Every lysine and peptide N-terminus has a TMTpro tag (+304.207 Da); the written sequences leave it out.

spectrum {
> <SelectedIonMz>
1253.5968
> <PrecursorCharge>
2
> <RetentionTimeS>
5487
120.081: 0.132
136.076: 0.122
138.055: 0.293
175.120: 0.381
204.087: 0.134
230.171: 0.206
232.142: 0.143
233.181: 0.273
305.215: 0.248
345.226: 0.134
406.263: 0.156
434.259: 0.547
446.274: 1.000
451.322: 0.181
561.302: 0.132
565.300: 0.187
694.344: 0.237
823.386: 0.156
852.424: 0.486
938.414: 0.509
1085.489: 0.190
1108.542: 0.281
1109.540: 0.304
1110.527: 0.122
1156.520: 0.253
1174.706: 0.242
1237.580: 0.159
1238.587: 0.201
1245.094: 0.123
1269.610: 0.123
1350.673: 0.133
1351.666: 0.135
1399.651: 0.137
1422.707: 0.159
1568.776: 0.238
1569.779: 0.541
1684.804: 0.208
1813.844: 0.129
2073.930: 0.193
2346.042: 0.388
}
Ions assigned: 175.120 is y1 +R, 232.142 is y2 +G, 345.226 is y3 +I, 446.274 is y4 +T, 561.302 is y5 +D, 1351.666 is y12, 434.259 is b1 +E, 565.300 is b2 +M, 694.344 is b3 +E, 823.386 is b4 +E, 406.263 is a1, 1245.094 is p-NH3++, 120.081 is F immonium, 136.076 is Y immonium, 305.215 is intact tag
Suggested sequence: EMEENFALEAANYEDTIGR
ID confidence: confident
PTMs: only the fixed ones | Mass error: +5.4 ppm | Explained intensity: 39% | Bond coverage: 10 of 18 | Source protein: Vimentin (Vim, Q3TFD9) | Residues: 346-364 | Neutral mass: 2505.179 Da

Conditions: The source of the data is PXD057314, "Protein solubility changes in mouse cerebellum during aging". Sample: Mus musculus. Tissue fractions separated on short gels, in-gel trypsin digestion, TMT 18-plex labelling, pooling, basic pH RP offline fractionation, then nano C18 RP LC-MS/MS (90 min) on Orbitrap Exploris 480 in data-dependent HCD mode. Experimental condition: run type: fraction series; material: cerebellum; fraction: 30. Protease for the digest: trypsin. Setup: Orbitrap Exploris 480, HCD.